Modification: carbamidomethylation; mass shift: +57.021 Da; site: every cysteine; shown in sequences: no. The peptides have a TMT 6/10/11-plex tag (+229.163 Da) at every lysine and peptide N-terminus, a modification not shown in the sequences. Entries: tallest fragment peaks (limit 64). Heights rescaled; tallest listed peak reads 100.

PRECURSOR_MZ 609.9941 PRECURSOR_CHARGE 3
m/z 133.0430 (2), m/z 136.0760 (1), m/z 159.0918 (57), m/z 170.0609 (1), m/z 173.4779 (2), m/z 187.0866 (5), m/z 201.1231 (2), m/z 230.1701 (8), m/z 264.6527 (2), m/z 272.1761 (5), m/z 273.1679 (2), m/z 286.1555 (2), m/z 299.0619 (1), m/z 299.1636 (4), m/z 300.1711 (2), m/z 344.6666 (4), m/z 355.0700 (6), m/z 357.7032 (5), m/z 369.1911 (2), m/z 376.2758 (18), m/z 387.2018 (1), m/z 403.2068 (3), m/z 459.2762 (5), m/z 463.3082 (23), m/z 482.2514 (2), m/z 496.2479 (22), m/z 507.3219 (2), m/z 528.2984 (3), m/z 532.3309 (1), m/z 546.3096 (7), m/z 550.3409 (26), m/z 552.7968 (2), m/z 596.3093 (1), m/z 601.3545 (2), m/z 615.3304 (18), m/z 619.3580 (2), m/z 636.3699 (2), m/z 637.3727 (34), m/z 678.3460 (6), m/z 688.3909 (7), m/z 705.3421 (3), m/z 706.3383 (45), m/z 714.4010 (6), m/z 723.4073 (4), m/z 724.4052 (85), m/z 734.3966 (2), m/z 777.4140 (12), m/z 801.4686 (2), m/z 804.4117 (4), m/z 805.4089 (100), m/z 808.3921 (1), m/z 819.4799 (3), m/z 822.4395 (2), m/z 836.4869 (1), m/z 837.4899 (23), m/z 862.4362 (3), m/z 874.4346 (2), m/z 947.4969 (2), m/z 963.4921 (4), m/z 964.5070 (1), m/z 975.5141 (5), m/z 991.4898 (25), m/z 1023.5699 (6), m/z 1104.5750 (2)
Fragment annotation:
133.0430: C(cam) immonium
159.0918: W immonium
201.1231: internal-LS
230.1701: intact tag
272.1761: internal-WL-CO
286.1555: internal-VW
300.1711: internal-WL
369.1911: internal-WLS-H2O
376.2758: y1
387.2018: internal-WLS
459.2762: b3
463.3082: y2
528.2984: b4-H2O
532.3309: y3-H2O
546.3096: b4
550.3409: y3
619.3580: y4-H2O
637.3727: y4
678.3460: a5
706.3383: b5
724.4052: y5
777.4140: a6
805.4089: b6
819.4799: y6-H2O
837.4899: y6
963.4921: a7
991.4898: b7
1023.5699: y7
1104.5750: b8
Candidates, best first: {"ASASCVWLSSSSK": "99%"}
Chemical formula: C73[13C]8H132N18[15N]2O25S | Mass error: +0.1 ppm | From protein: Uncharacterized protein (CHLRE_16g680250v5, A0A2K3CV38) | Measured neutral mass: 1826.960 Da | Stretches of unproven order: A1-A3

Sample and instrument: The biological material was derived from Chlamydomonas reinhardtii. Conditions of this sample: material: extracellular vesicles from culture medium. Enzymatic digestion was performed using trypsin. MS instrument: Orbitrap Fusion | fragmentation: HCD.